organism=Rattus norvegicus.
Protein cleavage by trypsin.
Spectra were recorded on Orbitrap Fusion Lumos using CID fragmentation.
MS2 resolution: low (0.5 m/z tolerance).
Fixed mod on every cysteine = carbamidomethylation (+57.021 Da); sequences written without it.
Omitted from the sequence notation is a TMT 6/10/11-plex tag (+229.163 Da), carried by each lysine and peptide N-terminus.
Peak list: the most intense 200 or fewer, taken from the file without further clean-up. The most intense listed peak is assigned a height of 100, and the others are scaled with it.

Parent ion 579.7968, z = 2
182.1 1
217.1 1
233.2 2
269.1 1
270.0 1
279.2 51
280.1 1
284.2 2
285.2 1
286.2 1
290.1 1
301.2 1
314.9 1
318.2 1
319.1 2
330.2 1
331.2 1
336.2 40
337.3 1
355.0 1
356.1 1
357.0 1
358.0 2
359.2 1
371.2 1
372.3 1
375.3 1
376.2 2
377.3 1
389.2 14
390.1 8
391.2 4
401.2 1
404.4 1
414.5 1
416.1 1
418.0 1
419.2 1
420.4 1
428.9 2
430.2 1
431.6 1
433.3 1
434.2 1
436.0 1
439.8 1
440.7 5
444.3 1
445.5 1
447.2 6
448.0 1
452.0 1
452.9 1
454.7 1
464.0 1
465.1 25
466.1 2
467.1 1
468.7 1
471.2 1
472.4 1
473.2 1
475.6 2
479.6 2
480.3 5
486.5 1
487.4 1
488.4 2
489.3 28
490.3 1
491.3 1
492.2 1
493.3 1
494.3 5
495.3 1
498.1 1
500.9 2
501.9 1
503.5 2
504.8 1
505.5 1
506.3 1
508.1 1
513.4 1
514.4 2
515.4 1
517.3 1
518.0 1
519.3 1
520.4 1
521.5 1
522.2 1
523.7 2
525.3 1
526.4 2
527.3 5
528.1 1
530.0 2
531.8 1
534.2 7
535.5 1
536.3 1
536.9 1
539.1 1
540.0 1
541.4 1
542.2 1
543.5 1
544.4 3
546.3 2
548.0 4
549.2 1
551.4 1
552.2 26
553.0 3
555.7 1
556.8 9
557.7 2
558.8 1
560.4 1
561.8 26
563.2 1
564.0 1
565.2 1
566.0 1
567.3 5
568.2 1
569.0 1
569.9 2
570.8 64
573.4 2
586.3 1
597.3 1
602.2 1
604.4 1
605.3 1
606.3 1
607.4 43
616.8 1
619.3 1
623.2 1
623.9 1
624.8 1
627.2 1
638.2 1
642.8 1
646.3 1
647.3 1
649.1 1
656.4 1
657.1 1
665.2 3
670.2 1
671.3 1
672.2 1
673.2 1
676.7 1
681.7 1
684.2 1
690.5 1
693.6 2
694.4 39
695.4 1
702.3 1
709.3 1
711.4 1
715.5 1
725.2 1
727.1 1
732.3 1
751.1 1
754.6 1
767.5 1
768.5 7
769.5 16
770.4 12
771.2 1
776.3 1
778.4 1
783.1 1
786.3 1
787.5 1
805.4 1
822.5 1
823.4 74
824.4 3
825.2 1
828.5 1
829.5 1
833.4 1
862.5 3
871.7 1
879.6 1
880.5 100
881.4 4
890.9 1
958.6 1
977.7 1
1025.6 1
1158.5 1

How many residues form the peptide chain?
Number of residues: 8.

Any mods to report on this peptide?
No.

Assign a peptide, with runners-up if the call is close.
TYLSEGPY
ID confidence: 0.99

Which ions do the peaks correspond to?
[(880.5, "b6"), (823.4, "b5"), (570.8, "prec-H2O++"), (279.2, "y2"), (607.4, "b3"), (336.2, "y3"), (694.4, "b4"), (552.2, "y5"), (465.1, "y4"), (534.2, "y5-H2O"), (447.2, "y4-H2O"), (494.3, "b2"), (881.4, "b6 isotope"), (553.0, "y5 isotope"), (665.2, "y6"), (862.5, "b6-H2O"), (824.4, "b5 isotope"), (466.1, "y4 isotope"), (695.4, "b4 isotope"), (448.0, "y4-H2O isotope"), (495.3, "b2 isotope")]

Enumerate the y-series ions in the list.
y2, y3, y4, y5 and y6.

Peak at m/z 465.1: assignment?
For m/z 465.1, the assignment is y4: the last 4 residues (EGPY), charge 1+.

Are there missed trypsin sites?
No site was missed.

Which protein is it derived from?
26S proteasome non-ATPase regulatory subunit 5 (Psmd5, G3V8G2), residues 483 to 490; the same sequence is also encoded elsewhere (other genes: 1).